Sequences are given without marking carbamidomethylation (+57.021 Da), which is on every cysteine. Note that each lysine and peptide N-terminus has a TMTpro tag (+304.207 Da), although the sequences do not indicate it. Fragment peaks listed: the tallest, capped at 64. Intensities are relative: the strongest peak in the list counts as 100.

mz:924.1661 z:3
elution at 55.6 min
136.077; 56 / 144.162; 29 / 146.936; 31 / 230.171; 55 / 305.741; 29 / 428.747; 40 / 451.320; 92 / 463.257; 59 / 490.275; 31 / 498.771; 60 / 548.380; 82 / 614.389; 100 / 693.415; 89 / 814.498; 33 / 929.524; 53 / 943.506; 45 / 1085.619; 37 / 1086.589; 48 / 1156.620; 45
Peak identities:
ion	m/z
y1	451.320
y2	614.389
y4	814.498
y5	929.524
b4	693.415
b6	943.506
b9	1156.620
Y immonium	136.077
Sequences that fit: {"SLSTYSAAALQSDLEDSLYK": "good, 90%"}
Theoretical neutral mass: 2769.4570 Da
Precursor mass error: +7.0 ppm
Bonds covered: 7 of 19
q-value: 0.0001
From protein: SRC kinase signaling inhibitor 1 (Srcin1, A0A571BG39)
Organism: Mus musculus
Neutral mass: 2769.476 Da
Order not fixed by the main ion series: S1-T4, Y5-S6, L10-E15, S17-L18

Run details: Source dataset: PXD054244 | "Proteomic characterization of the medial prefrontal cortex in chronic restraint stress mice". Organism: Mus musculus. Conditions of this sample: material: medial prefrontal cortex. Proteins were subjected to digestion with trypsin. What were the spectra measured on? Orbitrap Fusion Lumos.